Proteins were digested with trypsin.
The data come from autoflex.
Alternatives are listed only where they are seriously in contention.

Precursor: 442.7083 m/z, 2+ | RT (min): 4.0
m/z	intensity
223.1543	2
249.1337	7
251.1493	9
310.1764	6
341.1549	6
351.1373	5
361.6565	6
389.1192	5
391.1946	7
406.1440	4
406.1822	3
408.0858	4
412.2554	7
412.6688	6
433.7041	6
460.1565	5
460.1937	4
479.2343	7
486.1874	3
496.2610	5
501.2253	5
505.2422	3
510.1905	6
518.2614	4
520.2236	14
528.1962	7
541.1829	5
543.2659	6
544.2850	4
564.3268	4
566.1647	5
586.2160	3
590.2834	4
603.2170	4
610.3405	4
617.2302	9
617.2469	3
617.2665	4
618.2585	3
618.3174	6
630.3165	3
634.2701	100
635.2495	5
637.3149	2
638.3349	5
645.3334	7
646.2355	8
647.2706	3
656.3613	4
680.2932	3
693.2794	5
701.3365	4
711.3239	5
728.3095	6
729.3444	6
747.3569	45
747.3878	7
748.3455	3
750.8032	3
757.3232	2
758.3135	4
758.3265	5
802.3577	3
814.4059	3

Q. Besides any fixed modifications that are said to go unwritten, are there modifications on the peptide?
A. Yes. Modification(s): carbamidomethylation on C5.

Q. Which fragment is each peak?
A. 406.1822: y3 +C(+57.02)AR, 520.2236: y4 +N, 634.2701: y5 +N, 747.3569: y6 +I, 251.1493: b2 +HI, 479.2343: b4 +NN, 617.2469: y5-NH3, 693.2794: b6-NH3, 223.1543: a2, 433.7041: parent-H2O++, 389.1192: internal NNC(+57.02), 460.1565: internal NNC(+57.02)A

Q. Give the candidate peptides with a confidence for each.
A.
* HINNC(+57.02)AR (98%)